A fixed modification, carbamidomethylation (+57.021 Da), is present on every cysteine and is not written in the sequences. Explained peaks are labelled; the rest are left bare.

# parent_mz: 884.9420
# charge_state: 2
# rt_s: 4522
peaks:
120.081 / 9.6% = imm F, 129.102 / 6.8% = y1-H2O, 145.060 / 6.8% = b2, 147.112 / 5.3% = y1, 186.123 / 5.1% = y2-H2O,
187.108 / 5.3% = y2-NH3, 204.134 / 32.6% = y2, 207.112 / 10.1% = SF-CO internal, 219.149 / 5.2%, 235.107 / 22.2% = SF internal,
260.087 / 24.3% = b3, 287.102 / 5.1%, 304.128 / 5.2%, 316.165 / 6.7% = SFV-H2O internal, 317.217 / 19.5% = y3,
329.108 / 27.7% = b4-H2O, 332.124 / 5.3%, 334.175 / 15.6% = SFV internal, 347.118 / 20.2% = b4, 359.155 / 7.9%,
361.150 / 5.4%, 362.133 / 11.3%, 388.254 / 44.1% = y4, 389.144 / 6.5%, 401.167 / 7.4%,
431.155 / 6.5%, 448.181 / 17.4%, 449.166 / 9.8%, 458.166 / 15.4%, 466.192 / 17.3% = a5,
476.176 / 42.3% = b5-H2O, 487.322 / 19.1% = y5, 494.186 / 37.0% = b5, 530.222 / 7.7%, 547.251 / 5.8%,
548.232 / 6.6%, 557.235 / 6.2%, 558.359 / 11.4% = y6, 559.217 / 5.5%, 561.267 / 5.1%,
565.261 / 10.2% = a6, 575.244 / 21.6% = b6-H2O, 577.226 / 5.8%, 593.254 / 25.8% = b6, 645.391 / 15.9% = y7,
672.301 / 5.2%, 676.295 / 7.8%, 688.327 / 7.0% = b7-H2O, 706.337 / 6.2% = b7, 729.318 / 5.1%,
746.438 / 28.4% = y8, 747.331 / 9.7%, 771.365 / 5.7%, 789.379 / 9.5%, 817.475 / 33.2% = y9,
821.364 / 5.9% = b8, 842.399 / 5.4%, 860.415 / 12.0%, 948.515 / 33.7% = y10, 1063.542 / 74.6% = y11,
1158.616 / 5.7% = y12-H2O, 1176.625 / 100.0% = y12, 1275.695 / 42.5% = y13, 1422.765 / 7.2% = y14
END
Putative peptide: SGDSFVLDMATSAVALGK
P(correct): 99%
Elemental formula: C76H125N19O27S
Monoisotopic mass: 1767.8713 Da
Error: -1.0 ppm
Intensity explained: 79%
Bond coverage: 16 of 17
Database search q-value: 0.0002
Protein: Uncharacterized protein LOC116291913 (LOC116291913, A0A6P8HGN3)
Position in protein: 197-214

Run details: This sample is of Actinia fragacea origin. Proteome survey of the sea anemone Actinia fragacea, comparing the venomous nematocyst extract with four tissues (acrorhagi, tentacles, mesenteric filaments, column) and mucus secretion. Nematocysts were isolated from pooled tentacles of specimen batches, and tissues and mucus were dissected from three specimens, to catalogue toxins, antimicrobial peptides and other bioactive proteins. Experimental condition: material: nematocysts; extract: SDT buffer protein extract, trypsin digest. Proteins were subjected to digestion with trypsin. Data acquired on Q Exactive HF.